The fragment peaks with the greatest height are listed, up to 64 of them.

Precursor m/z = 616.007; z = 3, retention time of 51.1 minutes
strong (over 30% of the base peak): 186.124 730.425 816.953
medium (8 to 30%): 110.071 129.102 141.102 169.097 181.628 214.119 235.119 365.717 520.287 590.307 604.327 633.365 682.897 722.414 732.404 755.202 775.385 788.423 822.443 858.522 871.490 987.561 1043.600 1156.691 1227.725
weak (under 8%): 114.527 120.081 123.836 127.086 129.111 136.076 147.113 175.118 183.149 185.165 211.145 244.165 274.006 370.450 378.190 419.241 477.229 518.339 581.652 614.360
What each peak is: 175.118 y1 +R, 419.241 y3 +FP, 520.287 y4 +T, 633.365 y5 +L, 730.425 y6 +P, 365.717 y6++, 858.522 y7 +K, 1043.600 y9 +GQ, 1156.691 y10 +L, 1227.725 y11 +A, 614.360 y11++, 682.897 y12++ +H, 816.953 y15++ +GNP, 214.119 b2 +NV, 722.414 y13-H2O++, 186.124 a2, 183.149 int(PL-CO), 211.145 int(PL), 235.119 int(PH), 110.071 imm(H), 120.081 imm(F)
Peptide matches: {"NVGNPHALGQKPLTFPR": 0.99}
Intensity explained: 66% | Cleavages seen: 11 of 16 | Measured neutral mass: 1844.999 Da | Cleavage: one end was not made by the enzyme | Order taken from the database: N1-V2, G3-P5, G9-Q10, F15-P16

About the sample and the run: Sample source (organism): Arabidopsis thaliana. Sample details: genotype: DCS3 overexpression (HA tag); treatment: immunoprecipitation bait DCS3 (HA tag). Proteins were cut into peptides with trypsin. Instrument and fragmentation method: Orbitrap Fusion, HCD.